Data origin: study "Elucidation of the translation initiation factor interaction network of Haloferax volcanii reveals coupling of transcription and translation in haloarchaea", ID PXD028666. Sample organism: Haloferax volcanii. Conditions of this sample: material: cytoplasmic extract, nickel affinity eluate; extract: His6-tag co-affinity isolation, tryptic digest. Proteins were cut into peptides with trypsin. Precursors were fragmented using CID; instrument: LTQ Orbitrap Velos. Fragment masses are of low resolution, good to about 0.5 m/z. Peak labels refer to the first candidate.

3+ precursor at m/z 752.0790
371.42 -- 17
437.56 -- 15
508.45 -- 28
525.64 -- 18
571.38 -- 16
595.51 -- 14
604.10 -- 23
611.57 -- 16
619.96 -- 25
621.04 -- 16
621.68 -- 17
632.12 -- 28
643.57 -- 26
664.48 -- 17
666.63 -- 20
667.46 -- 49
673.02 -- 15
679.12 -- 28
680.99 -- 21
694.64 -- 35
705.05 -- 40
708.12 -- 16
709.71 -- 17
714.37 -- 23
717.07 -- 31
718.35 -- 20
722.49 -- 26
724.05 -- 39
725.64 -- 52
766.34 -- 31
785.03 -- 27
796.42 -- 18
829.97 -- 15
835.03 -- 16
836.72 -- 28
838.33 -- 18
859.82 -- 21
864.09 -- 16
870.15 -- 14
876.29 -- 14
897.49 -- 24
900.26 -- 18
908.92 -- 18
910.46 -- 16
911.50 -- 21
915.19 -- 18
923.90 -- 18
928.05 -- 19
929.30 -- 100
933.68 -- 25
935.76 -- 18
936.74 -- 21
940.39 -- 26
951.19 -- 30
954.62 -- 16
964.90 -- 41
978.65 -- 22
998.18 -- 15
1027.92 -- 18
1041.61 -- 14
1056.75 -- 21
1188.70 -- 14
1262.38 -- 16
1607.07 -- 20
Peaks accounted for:
- y3+, 371.42
- y4+, 508.45
- b13++, 604.10
- y17+++, 619.96
- y18+++, 643.57
- b7+, 664.48
- y12++, 667.46
- y20+++, 705.05
- y15++, 796.42
- y7+, 836.72
- y17++, 929.30
- b19-H2O++, 933.68
- y8+, 935.76
- y18++, 964.90
- y20++, 1056.75
Suggested sequence: AAIAAHEEGADVAIVSKLHPVR (0.99)
Theoretical neutral mass: 2253.2230 Da; Precursor error: -3.5 ppm; Bonds covered: 10 of 21; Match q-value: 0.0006; Order not shown by the fragments: I3-A4, H6-E7, E8-A10, D11-A13, S16-L18, P20-R22